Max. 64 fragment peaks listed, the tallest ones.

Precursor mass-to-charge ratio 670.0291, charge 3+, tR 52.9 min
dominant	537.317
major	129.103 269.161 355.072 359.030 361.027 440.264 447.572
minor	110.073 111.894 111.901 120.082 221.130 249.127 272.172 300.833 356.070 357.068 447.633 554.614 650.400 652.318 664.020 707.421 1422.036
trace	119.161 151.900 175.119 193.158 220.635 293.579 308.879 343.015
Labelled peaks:
| m/z | ion |
|---|---|
| 175.119 | y1 |
| 272.172 | y2 |
| 440.264 | y4 |
| 220.635 | y4²⁺ |
| 537.317 | y5 |
| 269.161 | y5²⁺ |
| 650.400 | y6 |
| 707.421 | y7 |
| 664.020 | prec-H2O³⁺ |
| 120.082 | immonium F |
Peptide call: [+42.0106]-DNNLLGRFELSGIPPAPR [0.90]
PTMs: acetylation on the N-terminus | Chemical formula: C89H142N26O27 | Theoretical neutral mass: 2007.0538 Da | Mass error: +5.8 ppm | Share of listed intensity explained: 47% | Cleavages seen: 6 of 17

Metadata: Sample organism: Homo sapiens. Digestion: trypsin. Spectra were acquired by HCD fragmentation.